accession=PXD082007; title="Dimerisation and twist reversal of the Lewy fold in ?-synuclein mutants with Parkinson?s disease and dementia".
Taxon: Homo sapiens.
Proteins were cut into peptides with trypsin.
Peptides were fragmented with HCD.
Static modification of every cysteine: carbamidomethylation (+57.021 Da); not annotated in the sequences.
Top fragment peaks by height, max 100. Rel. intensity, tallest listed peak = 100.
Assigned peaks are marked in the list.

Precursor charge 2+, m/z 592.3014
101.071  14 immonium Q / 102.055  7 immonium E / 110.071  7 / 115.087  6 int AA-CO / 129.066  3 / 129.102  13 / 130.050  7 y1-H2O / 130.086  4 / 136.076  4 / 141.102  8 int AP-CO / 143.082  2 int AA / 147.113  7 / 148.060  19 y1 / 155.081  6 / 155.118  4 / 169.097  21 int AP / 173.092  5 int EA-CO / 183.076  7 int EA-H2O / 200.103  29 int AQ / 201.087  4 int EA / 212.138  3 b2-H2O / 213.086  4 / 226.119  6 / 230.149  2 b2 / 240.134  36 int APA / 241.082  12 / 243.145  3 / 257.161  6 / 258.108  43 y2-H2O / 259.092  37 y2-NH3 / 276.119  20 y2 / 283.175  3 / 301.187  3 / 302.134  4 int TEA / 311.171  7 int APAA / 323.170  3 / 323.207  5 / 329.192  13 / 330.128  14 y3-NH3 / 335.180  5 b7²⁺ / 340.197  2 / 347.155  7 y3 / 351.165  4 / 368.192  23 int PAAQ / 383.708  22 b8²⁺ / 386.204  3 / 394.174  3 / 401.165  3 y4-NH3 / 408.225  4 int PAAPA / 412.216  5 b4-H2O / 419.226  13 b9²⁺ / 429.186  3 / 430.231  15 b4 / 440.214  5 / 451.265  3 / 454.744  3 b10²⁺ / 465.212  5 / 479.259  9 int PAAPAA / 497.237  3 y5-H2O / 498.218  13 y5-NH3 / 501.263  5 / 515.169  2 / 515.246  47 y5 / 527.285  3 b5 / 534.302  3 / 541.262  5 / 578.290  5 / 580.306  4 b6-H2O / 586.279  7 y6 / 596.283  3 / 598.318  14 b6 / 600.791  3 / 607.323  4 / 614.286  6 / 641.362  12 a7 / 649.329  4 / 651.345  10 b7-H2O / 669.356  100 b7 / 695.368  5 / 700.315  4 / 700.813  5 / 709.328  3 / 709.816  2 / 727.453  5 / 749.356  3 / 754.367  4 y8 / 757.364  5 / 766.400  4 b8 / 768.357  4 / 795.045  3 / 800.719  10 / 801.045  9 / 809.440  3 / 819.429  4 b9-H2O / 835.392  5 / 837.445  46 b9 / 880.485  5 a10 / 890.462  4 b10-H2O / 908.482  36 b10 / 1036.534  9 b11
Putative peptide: KTEAPAAPAAQE
Conf.: high
Elemental formula: C50H82N14O19
Precursor error: +0.2 ppm
Cleavages seen: 9 of 11
Source protein: Brain acid soluble protein 1 (BASP1, P80723)
Protein's organism: Homo sapiens
Observed mass: 1182.588 Da
Peptide ends: one end was not made by the enzyme